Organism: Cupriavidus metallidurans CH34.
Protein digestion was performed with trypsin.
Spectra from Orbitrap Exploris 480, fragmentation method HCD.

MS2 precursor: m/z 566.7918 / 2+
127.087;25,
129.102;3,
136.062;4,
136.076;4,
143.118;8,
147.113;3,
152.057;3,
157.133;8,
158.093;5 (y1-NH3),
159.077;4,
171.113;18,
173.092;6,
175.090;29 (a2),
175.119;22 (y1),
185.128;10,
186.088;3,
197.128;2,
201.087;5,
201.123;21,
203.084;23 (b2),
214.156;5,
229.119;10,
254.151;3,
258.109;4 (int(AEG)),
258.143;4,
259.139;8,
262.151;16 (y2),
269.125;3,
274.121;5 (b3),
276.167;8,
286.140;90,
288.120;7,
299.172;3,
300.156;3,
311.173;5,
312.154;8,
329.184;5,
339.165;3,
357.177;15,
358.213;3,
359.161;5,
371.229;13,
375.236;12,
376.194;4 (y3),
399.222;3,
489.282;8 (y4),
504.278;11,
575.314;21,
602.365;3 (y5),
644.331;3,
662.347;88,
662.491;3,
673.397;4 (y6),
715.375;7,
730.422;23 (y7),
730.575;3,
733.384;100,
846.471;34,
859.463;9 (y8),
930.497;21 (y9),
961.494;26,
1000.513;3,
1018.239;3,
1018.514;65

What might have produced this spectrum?
AMAEGALLNSR
Estimated probability: 0.99
Probable co-eluting peptide: IGDLASAEVTR (2+, m/z 566.30): 171.11 b2, 276.17 y2, 286.14 b3, 375.24 y3, 399.22 b4, 504.28 y4, 575.31 y5, 662.35 y6, 733.38 y7, 846.47 y8, 961.49 y9, 1018.51 y10